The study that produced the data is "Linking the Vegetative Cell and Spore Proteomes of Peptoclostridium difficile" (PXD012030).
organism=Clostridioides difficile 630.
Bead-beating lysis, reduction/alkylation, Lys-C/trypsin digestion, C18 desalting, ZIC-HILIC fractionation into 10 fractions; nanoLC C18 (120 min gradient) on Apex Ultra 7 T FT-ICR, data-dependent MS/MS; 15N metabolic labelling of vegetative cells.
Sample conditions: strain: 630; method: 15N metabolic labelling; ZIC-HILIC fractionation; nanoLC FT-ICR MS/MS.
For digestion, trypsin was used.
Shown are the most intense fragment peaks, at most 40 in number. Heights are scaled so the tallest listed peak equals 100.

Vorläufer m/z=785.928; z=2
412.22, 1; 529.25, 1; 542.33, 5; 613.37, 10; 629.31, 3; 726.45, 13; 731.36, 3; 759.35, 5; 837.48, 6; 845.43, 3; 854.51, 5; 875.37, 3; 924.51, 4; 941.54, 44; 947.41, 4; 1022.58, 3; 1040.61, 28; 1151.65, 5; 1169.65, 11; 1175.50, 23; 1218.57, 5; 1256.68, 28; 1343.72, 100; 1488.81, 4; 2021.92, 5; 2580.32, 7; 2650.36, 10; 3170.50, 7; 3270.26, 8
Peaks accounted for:
ion	m/z
y5	542.33
y6 +A	613.37
y7 +L	726.45
y8 +Q	854.51
y9 +S	941.54
y10 +V	1040.61
y11 +E	1169.65
y12 +S	1256.68
y13 +S	1343.72
y4-NH3	412.22
y8-NH3	837.48
y9-NH3	924.51
y11-H2O	1151.65
Peptide call: NISSEVSQLAIQGPK, probability 99%
Modified residues: none; Calculated mass: 1569.8362 Da; Explained intensity: 74%; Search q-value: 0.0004; Protein: Multifunctional fusion protein (gcvTPA, Q186L1); Position in protein: 139-153; Taxon: Clostridioides difficile; Measured neutral mass: 1569.841 Da